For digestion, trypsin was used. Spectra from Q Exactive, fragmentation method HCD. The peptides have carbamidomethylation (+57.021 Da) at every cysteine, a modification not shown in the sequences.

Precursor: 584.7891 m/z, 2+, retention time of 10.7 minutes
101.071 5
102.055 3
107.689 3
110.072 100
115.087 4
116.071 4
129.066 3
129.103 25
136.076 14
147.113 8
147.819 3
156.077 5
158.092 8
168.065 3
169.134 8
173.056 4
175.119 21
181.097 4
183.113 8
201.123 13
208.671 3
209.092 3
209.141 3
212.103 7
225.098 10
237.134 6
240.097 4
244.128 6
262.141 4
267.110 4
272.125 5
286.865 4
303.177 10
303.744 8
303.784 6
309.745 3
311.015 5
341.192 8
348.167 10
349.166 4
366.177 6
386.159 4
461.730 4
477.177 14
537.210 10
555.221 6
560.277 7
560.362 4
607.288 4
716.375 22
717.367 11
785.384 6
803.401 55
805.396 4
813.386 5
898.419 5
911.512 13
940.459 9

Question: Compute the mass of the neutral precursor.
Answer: Mass (neutral) 1167.564 Da, computed as (m/z − 1.00728) × 2.

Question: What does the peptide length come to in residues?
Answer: A total of 11 residues.

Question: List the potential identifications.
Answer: EVHSGVQEGAR
Probability correct: 0.99
Lower-ranked matches: none

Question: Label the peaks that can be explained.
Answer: 175.119 y1+ | 303.177 y3+ | 560.277 y5+ | 716.375 y7+ | 803.401 y8+ | 940.459 y9+ | 366.177 b3+ | 158.092 y1-NH3+ | 785.384 y8-H2O+ | 461.730 y9-H2O++ | 348.167 b3-H2O+ | 102.055 a1+ | 201.123 a2+ | 129.066 GA internal | 209.141 VH-CO internal | 225.098 HS internal | 237.134 VH internal | 244.128 SGV internal | 101.071 imm. Q | 110.072 imm. H

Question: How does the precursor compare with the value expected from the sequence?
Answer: From the calculated m/z, 584.7889, an error of +0.3 ppm follows.

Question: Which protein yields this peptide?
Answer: Trifunctional purine biosynthetic protein adenosine-3 (ade3-RA, F3YDH3), residues 907 to 917.

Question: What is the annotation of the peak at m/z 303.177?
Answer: At m/z 303.177: y3+, corresponding to the last 3 residues (GAR), charge 1+.

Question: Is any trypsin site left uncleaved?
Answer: Zero missed sites.